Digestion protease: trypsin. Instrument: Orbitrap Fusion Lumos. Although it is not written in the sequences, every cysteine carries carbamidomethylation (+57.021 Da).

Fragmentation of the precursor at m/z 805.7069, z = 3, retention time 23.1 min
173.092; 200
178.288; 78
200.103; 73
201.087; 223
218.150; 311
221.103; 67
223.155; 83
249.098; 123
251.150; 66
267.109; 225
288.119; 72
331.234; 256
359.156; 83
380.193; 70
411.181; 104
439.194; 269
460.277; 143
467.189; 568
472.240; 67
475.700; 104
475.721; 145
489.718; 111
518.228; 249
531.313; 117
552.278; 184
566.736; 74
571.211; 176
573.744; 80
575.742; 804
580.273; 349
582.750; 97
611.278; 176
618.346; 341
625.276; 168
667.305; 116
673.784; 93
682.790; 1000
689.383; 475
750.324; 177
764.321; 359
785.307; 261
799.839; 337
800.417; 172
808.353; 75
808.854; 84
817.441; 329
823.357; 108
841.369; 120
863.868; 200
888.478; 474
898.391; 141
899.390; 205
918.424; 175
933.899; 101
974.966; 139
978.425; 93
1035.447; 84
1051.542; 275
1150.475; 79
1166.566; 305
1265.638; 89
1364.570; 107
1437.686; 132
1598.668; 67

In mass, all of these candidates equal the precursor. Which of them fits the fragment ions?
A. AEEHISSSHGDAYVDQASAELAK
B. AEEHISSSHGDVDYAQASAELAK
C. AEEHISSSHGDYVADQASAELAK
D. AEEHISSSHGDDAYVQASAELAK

B = AEEHISSSHGDVDYAQASAELAK.

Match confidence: secure, 99%
Matched peaks: 218.150 = y2; 331.234 = y3; 460.277 = y4; 531.313 = y5; 618.346 = y6; 689.383 = y7; 817.441 = y8; 888.478 = y9; 1051.542 = y10; 1166.566 = y11; 1265.638 = y12; 1437.686 = y14; 918.424 = y18²⁺; 974.966 = y19²⁺; 201.087 = b2; 467.189 = b4; 580.273 = b5; 667.305 = b6; 841.369 = b8; 978.425 = b9; 489.718 = b9²⁺; 1035.447 = b10; 518.228 = b10²⁺; 1150.475 = b11; 575.742 = b11²⁺; 625.276 = b12²⁺; 1364.570 = b13; 682.790 = b13²⁺; 764.321 = b14²⁺; 1598.668 = b15; 799.839 = b15²⁺; 863.868 = b16²⁺; 899.390 = b17²⁺; 800.417 = y8-NH3; 823.357 = b8-H2O; 566.736 = b11-H2O²⁺; 673.784 = b13-H2O²⁺; 933.899 = b18-H2O²⁺; 173.092 = a2; 439.194 = a4; 552.278 = a5; 200.103 = internal AQ; 223.155 = internal HI-CO; 249.098 = internal EH-H2O; 251.150 = internal HI; 267.109 = internal EH; 288.119 = internal SAE; 359.156 = internal ASAE; 380.193 = internal EHI